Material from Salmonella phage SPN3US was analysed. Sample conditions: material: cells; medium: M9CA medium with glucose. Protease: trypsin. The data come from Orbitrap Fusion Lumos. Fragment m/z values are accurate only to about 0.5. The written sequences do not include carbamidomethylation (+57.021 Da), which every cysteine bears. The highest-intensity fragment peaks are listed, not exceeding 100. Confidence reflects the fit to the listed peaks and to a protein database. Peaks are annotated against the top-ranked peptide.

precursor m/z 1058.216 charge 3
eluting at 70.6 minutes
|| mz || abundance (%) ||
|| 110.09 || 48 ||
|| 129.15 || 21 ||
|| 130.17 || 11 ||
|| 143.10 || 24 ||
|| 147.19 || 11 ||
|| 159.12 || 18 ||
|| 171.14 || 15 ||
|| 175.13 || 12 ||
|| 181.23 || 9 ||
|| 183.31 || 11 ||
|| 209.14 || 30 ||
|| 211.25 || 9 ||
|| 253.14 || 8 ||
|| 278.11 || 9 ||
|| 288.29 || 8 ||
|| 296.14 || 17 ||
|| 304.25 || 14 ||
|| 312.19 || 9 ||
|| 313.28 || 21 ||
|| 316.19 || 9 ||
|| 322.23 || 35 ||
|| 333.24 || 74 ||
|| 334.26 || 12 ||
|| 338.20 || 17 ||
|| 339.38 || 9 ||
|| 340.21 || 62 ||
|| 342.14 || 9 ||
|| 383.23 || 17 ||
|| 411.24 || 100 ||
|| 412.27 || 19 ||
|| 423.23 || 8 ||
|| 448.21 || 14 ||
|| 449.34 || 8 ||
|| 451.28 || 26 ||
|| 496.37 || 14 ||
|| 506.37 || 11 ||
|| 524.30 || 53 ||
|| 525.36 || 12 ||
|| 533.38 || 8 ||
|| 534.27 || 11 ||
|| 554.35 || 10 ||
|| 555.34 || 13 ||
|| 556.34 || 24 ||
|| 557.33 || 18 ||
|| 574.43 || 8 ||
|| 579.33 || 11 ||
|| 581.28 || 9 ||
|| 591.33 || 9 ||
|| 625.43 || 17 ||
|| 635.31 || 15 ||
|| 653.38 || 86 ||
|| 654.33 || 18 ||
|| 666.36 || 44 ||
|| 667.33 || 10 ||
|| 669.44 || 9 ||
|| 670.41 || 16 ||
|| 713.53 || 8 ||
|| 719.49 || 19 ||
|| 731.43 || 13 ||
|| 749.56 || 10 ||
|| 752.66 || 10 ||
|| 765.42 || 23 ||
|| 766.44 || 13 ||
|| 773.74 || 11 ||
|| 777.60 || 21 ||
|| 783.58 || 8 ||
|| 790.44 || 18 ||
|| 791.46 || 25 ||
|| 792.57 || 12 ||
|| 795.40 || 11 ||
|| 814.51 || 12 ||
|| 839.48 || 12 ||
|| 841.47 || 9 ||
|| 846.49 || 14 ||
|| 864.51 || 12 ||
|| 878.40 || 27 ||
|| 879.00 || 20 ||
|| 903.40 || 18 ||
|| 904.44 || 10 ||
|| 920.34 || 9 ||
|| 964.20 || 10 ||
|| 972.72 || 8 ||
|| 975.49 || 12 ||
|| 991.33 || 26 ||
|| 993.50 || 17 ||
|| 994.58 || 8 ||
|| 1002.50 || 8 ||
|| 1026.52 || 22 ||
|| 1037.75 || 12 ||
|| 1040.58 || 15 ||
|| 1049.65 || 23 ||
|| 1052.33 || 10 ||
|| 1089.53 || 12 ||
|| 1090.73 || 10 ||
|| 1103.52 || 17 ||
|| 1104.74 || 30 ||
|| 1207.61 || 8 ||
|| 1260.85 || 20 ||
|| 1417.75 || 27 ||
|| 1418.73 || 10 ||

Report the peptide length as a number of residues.
Residues: 28.

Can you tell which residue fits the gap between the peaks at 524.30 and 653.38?
gap=129.08; residue=glutamate (E); residue mass=129.04

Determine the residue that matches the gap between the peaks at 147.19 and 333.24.
Here the gap is 186.05, a match for tryptophan (W) with its residue mass of 186.08.

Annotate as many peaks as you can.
{"147.19": "y1", "333.24": "y2", "448.21": "y3", "579.33": "y4", "666.36": "y5", "765.42": "y6", "864.51": "y7", "993.50": "y8", "1207.61": "y10", "1417.75": "y12", "964.20": "y16^2", "1104.74": "y19^2", "1260.85": "y22^2", "340.21": "b3", "411.24": "b4", "524.30": "b5", "653.38": "b6", "814.51": "b15^2", "129.15": "y1-H2O", "316.19": "y2-NH3", "846.49": "y7-H2O", "975.49": "y8-H2O", "1089.53": "y9-NH3", "322.23": "b3-H2O", "635.31": "b6-H2O", "175.13": "a2", "312.19": "a3", "496.37": "a5", "383.23": "a4 or y6^2", "1052.33": "precursor-H2O^3", "110.09": "imm(H)", "159.12": "imm(W)", "412.27": "b4 13C", "525.36": "b5 13C", "654.33": "b6 13C", "667.33": "y5 13C", "766.44": "y6 13C", "994.58": "y8 13C", "1418.73": "y12 13C"}

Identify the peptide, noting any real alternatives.
TTHALEPSKPLAHDEKPITIEVVSMDWK
Conf.: very high, 99%

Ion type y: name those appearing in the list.
y1, y2, y3, y4, y5, y6, y7, y8, y10, y12, y16, y19 and y22.

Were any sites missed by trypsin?
Count: 0.

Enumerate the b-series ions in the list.
b3, b4, b5, b6 and b15.